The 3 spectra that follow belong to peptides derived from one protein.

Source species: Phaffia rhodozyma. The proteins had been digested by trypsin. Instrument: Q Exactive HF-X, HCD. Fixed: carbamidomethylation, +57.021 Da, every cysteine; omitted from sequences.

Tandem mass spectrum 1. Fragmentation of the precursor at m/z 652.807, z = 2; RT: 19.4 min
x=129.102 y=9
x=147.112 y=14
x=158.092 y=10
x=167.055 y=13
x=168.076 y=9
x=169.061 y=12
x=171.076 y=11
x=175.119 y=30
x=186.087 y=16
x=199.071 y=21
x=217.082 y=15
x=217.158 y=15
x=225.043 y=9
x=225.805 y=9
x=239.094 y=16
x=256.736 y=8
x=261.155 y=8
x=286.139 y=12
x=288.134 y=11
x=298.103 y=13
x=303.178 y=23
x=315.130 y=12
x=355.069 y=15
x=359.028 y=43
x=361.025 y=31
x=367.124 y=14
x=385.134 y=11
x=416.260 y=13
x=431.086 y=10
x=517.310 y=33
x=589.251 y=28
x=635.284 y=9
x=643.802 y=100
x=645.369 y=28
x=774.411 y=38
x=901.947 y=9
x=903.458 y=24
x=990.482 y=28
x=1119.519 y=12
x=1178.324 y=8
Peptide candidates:
* QGESEEQTLQR	high
Fragment ions: [(643.80, "p-H2O 2+"), (774.41, "y6"), (517.31, "y4"), (175.12, "y1"), (645.37, "y5"), (990.48, "y8"), (903.46, "y7"), (303.18, "y2"), (199.07, "internal ES-H2O"), (186.09, "b2"), (217.08, "internal ES"), (298.10, "b3-NH3"), (416.26, "y3"), (315.13, "b3"), (169.06, "b2-NH3"), (1119.52, "y9"), (385.13, "b4-NH3"), (158.09, "a2"), (168.08, "b2-H2O")]

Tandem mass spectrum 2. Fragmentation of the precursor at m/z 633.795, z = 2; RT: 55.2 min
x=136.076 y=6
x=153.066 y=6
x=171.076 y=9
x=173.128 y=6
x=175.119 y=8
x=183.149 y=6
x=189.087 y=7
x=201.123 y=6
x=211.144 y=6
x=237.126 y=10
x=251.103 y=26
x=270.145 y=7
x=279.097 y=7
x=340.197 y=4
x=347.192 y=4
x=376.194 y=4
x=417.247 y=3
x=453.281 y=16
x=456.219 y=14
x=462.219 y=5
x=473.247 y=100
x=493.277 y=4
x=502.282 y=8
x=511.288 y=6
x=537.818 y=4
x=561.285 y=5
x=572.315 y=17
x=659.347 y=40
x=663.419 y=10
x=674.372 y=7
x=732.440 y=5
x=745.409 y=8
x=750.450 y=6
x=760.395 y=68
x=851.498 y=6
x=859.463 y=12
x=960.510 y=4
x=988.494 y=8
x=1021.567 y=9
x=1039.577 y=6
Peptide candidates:
* DYDQALVDAEK	high
Fragment ions: [(251.10, "a2"), (745.41, "y7"), (988.49, "y9"), (279.10, "b2"), (674.37, "y6"), (136.08, "imm Y"), (462.22, "y4"), (561.29, "y5"), (347.19, "y3")]

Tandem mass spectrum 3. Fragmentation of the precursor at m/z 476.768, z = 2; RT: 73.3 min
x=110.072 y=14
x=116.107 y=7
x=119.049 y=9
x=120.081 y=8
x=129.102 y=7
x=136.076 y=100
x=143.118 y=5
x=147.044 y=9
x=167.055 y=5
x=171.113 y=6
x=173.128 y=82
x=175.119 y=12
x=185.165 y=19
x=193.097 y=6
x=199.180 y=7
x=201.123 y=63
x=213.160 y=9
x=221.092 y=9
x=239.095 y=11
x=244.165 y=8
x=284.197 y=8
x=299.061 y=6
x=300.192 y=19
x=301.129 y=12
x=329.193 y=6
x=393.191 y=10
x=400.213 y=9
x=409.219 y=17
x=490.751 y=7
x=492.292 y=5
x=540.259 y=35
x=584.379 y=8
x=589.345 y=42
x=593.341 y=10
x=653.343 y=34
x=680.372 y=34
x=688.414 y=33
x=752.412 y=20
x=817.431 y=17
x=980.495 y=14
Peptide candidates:
* SLVLFAM(ox)R	high
Fragment ions: [(173.13, "a2"), (201.12, "b2"), (589.35, "y5-CH4SO"), (540.26, "y4"), (653.34, "y5"), (688.41, "y6-CH4SO"), (752.41, "y6"), (300.19, "b3"), (175.12, "y1"), (393.19, "y3"), (120.08, "imm F"), (329.19, "y3-CH4SO")]
Probably co-isolated: YGLIYHSTFIGR [z=3] - b2 221.09, y4 492.29, y5 593.34, y6 680.37, y7 817.43, y8 980.50

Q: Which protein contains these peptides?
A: Molecular co-chaperone STI1 (A0A0F7SZ19).

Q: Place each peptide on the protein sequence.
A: DYDQALVDAEK (53-63), SLVLFAMR (468-475), QGESEEQTLQR (516-526).

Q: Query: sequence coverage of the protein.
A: Together they cover 30 out of 583 residues (5%).